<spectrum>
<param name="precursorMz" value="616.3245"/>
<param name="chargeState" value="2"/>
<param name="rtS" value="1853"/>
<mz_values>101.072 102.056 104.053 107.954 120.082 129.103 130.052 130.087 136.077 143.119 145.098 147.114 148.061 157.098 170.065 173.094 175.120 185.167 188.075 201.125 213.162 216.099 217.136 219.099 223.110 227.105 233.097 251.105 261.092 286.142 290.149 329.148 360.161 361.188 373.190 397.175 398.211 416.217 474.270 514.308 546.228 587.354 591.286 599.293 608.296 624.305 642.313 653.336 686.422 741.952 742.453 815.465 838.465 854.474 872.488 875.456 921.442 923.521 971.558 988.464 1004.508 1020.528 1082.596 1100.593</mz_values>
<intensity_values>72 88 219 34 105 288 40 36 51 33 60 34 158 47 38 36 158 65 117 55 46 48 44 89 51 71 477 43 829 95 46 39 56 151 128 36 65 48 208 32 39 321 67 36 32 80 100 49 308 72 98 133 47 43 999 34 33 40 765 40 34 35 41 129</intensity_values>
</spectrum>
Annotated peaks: 175.120 -> y1, 290.149 -> y2, 361.188 -> y3, 474.270 -> y4, 587.354 -> y5, 686.422 -> y6, 815.465 -> y7, 872.488 -> y8, 971.558 -> y9, 1100.593 -> y10, 261.092 -> b2, 360.161 -> b3, 546.228 -> b5, 854.474 -> y8-H2O, 1082.596 -> y10-H2O, 233.097 -> a2, 129.103 -> VG-CO internal, 157.098 -> VG internal, 185.167 -> VL-CO internal, 213.162 -> VL internal, 286.142 -> EVG internal, 102.056 -> imm(E), 104.053 -> imm(M)
Candidate: MEVGEVLLADR
Confidence: 0.99
Modifications: none
Molecular formula: C52H90N14O18S
Error: +5.4 ppm
Matched intensity: 70%
Bond coverage: 10 of 10
Neutral mass: 1230.634 Da
Order not shown by the fragments: none

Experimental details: The sample was taken from Desulfofundulus sp. TPOSR. Sample conditions: strain: TPOSR (DSM 110707); genome: GCF_011393055.1; material: cells; treatment: methanol (20 mM) as electron donor; time: mid-exponential phase. enzyme=trypsin. Instrument used: Orbitrap Exploris 480. Fragmentation used: HCD.